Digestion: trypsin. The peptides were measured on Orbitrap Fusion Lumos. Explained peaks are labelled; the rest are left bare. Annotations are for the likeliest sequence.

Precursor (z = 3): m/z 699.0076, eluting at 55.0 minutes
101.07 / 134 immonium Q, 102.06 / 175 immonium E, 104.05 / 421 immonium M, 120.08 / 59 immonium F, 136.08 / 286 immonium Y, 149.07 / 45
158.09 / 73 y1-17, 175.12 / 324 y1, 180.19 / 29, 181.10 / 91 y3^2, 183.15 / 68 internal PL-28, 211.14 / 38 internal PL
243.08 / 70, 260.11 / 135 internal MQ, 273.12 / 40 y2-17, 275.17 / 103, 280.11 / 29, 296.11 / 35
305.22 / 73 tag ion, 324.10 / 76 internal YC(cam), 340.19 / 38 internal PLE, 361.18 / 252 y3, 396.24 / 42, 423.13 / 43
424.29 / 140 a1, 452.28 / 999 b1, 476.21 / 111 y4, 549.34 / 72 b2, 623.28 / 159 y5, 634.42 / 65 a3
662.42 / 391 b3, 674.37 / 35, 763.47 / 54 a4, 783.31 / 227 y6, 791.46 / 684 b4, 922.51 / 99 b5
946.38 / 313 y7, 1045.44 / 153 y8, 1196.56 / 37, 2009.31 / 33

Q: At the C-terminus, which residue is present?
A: R = arginine.

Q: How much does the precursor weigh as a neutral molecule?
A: 2094.001 Da, which is the difference m/z − 1.00728 multiplied by 3.

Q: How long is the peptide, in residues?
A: It has 14 residues.

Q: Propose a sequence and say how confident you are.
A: (tmtpro)-FPLEMQVYC(cam)FDADR
Chance of being right: 99%
Other contenders: none

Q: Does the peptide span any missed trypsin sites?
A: Zero.

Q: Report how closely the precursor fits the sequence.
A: The calculated value is m/z 699.0031, and the resulting error is +6.4 ppm.